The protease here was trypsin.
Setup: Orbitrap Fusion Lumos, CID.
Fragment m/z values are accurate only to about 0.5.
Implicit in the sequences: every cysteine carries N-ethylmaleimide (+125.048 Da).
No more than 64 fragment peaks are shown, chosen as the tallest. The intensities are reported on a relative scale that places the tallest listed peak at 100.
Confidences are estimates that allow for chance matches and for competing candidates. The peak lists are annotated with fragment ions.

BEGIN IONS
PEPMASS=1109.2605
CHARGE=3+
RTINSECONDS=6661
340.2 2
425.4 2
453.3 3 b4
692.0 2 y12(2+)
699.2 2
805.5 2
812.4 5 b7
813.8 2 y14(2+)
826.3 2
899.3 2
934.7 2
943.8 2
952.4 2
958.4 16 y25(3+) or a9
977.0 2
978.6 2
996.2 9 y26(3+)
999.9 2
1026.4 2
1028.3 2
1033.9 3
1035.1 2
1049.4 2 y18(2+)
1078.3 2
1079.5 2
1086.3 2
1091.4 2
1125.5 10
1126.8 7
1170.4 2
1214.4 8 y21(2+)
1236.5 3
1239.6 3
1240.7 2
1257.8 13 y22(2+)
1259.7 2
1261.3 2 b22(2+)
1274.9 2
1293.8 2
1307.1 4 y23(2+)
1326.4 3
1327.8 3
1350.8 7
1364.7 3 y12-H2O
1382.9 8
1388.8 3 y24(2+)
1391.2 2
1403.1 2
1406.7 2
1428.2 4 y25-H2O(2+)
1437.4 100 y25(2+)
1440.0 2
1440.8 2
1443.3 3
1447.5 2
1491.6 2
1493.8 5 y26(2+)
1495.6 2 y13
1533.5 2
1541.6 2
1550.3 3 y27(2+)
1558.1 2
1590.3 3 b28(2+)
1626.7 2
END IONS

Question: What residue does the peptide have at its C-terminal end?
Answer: It is lysine (K).

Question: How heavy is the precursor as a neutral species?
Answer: In daltons, 3324.760, from (m/z − 1.00728) × 3.

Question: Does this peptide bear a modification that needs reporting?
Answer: None.

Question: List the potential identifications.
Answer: ILLLPYVSSELNMIIMLPDEHVELSTVEK (99%)